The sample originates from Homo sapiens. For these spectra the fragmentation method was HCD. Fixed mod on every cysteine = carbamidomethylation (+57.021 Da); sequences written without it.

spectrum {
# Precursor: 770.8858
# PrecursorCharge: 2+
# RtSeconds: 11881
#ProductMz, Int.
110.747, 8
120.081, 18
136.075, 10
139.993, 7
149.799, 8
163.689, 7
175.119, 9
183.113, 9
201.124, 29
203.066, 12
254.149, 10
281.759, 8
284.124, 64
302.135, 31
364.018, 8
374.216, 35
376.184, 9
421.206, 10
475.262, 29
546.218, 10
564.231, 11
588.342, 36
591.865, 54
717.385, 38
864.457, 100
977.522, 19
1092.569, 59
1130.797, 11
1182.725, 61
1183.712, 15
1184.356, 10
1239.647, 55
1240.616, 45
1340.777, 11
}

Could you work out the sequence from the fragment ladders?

Neutral precursor mass: 1539.757 Da, from m/z 770.8858 at charge 2+.

In the y series, reading runs from the C-terminus and begins at water plus a proton (19.018):
y1 175.119: +156.101 = R
y ion 374.216: +199.097 = a gap consistent with A + Q
y ion 475.262: +101.046 = T
y ion 588.342: +113.080 = L/I
y ion 717.385: +129.043 = E
y ion 864.457: +147.072 = F
y ion 1092.569: +228.112 = a gap consistent with D + L/I, or E + V, or M + P
y ion 1239.647: +147.078 = F
The gap from the last y ion to the whole peptide (MH+) is 301.12, which corresponds to a gap consistent with D + W

b series, read from the N-terminus, beginning at a proton (1.007):
b2 203.066: +202.059 = a gap consistent with A + M, or D + S
b3 302.135: +99.069 = V
b5 564.231: +262.096 = a gap consistent with D + F, or M + M

Given the precursor mass, the b ion at 564.231 and the y ion at 1092.569 break bonds that are 115.03 apart: D
Given the precursor mass, the b ion at 564.231 and the y ion at 864.457 break bonds that are 113.08 apart: L/I

These singly charged ions give only part of the sequence: <202.059>VFDLFELT<199.097>R. I and L are not distinguished.

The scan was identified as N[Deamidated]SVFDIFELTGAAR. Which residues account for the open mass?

The gap of 202.059 is N[Deamidated]S, calculated 202.059.
The gap of 199.097 is GAA, calculated 199.096.
The whole peptide comes to 1539.757 Da, against 1539.757 measured.

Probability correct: 99%
Labelled peaks: 120.081 F immonium; 175.119 y(1); 203.066 b(2); 284.124 b(3)-H2O; 302.135 b(3); 374.216 y(4); 376.184 internal FDI; 475.262 y(5); 546.218 b(5)-H2O; 564.231 b(5); 588.342 y(6); 717.385 y(7); 864.457 y(8); 1092.569 y(10); 1239.647 y(11)